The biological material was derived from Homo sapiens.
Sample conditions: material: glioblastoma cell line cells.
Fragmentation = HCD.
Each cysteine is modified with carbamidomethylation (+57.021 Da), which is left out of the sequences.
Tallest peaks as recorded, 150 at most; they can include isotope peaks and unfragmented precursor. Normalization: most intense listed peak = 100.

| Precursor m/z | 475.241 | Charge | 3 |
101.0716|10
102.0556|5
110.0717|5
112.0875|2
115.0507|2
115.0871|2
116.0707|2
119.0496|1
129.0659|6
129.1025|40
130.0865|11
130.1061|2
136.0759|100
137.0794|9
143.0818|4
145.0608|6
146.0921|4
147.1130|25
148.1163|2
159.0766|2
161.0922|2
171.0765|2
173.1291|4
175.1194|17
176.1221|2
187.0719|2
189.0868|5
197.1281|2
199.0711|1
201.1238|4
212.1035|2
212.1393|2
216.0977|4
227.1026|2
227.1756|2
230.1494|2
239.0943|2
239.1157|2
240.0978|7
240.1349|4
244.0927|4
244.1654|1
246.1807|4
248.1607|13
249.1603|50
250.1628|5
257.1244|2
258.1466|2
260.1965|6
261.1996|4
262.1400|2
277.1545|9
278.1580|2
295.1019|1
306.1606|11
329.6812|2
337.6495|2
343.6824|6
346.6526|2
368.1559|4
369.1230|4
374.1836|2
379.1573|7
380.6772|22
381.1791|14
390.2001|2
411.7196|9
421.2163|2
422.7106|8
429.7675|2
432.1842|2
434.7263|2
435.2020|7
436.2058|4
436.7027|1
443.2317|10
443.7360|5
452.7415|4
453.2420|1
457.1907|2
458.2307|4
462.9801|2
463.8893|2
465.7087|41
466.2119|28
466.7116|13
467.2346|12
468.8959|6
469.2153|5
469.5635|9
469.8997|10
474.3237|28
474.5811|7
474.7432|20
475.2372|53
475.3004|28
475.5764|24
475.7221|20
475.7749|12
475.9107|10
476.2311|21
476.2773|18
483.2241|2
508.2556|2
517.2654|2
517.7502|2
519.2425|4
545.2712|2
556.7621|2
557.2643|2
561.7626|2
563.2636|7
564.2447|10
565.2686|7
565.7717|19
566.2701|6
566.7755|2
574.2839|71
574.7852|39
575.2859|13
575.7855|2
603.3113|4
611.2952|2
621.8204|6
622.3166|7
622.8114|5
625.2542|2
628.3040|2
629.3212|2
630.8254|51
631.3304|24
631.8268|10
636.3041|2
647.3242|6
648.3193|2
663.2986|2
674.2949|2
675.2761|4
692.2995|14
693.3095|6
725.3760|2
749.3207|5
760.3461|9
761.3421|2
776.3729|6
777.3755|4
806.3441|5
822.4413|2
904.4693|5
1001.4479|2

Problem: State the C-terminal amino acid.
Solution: Lysine (K)

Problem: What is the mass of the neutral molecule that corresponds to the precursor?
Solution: 1422.701 Da, the result of (m/z minus 1.00728) times 3.

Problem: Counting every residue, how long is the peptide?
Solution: 11 amino acid residues.

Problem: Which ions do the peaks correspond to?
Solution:
- 147.11: y1 +K
- 390.20: y3 +NE
- 519.24: y4 +E
- 776.37: y6 +EK
- 904.47: y7 +K
- 452.74: y7 2+
- 517.27: y8 2+ +E
- 574.28: y9 2+ +N
- 630.83: y10 2+ +L
- 277.15: b2 +YL
- 129.10: y1-H2O
- 130.09: y1-NH3
- 258.15: y2-H2O
- 629.32: y5-H2O
- 508.26: y8-H2O 2+
- 621.82: y10-H2O 2+
- 622.32: y10-NH3 2+
- 760.35: b6-NH3
- 380.68: b6-NH3 2+
- 565.77: b9-H2O 2+
- 249.16: a2
- 469.56: prec-NH3 3+
- 475.24: prec 3+
- 216.10: internal-NE-CO
- 244.09: internal-NE
- 102.06: imm(E)
- 136.08: imm(Y)
- 130.11: y1-H2O M+1
- 137.08: imm(Y) M+1
- 148.12: y1 M+1
- 250.16: a2 M+1
- 278.16: b2 M+1
- 381.18: b6-NH3 2+ M+1
- 453.24: y7 2+ M+1
- 469.90: prec-NH3 3+ M+1
- 475.58: prec 3+ M+1
- 475.91: prec 3+ M+2
- 566.27: b9-H2O 2+ M+1
- 566.78: b9-H2O 2+ M+2
- 574.79: y9 2+ M+1
- 575.29: y9 2+ M+2
- 575.79: y9 2+ M+3
- 631.33: y10 2+ M+1
- 631.83: y10 2+ M+2
- 777.38: y6 M+1

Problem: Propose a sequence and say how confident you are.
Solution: YLNEKEKENEK (99%)

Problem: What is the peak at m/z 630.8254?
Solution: m/z 630.8254 is assigned as y10 2+, that is, the last 10 residues (LNEKEKENEK), charge 2+.